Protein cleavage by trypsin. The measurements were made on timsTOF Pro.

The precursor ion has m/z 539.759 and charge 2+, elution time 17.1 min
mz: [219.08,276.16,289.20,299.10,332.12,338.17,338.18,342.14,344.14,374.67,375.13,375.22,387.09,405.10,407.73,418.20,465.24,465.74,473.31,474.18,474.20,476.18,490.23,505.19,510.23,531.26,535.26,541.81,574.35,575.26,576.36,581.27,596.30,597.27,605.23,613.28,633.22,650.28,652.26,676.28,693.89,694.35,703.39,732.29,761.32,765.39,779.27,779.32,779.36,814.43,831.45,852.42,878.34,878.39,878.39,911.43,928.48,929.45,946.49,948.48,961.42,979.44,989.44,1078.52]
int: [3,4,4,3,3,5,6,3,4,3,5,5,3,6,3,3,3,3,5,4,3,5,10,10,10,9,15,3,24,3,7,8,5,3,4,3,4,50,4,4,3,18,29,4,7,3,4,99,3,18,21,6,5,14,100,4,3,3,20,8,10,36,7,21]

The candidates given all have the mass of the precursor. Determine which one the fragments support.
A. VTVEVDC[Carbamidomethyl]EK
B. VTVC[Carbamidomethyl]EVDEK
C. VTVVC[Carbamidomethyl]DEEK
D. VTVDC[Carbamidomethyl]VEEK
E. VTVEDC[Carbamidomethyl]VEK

The answer is VTVEDC[Carbamidomethyl]VEK, option E.

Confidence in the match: near certain
Assigned peaks: 276.16 y2, 344.14 internal-VED, 375.13 internal-DC[Carbamidomethyl]V, 375.22 y3, 387.09 internal-EDC[Carbamidomethyl]-H2O, 405.10 internal-EDC[Carbamidomethyl], 490.23 y8++, 535.26 y4, 650.28 y5, 761.32 y6-H2O, 779.32 y6, 878.39 y7, 961.42 y8-H2O, 979.44 y8